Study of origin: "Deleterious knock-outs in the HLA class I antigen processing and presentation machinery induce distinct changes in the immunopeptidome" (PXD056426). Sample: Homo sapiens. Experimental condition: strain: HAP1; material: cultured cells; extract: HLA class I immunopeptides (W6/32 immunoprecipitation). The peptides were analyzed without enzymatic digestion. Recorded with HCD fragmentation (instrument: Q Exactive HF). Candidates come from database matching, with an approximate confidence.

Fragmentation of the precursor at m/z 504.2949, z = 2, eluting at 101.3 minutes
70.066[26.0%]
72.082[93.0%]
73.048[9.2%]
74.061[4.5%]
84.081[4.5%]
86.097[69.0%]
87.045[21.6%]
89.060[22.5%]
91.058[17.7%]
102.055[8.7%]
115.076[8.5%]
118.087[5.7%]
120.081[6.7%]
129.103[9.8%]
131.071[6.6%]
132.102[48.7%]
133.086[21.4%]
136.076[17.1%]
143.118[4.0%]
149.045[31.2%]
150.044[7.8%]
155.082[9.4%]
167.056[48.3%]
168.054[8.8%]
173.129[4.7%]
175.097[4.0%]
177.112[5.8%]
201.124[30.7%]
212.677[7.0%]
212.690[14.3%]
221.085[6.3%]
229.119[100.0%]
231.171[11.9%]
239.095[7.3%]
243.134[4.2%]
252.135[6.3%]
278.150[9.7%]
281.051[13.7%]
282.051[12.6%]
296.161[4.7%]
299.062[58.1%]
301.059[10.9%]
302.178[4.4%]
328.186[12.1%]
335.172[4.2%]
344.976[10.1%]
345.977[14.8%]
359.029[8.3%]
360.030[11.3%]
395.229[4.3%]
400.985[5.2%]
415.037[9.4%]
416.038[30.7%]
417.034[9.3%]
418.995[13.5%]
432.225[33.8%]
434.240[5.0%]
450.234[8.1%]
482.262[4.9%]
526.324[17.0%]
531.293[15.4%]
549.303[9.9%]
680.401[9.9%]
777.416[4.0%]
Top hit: VEVPGPPTVL
P(correct): 99%
Modifications: none
Precursor mass error: +5.3 ppm
Share of listed intensity explained: 45%
From protein: BBSome complex member BBS7 (BBS7, Q8IWZ6)
Protein's organism: Homo sapiens
Measured neutral mass: 1006.575 Da
Residues whose order the peaks leave open: V1-E2, P4-G5, P6-T8
Peak annotations: 132.102 y1, 231.171 y2, 526.324 y5, 680.401 y7, 229.119 b2, 328.186 b3, 482.262 b5, 777.416 b8, 201.124 a2, 252.135 int(PGP), 278.150 int(PPT-H2O), 296.161 int(PPT), 395.229 int(PPTV), 450.234 int(PGPPT), 549.303 int(PGPPTV), 70.066 P immonium, 72.082 V immonium, 74.061 T immonium, 86.097 L/I immonium, 102.055 E immonium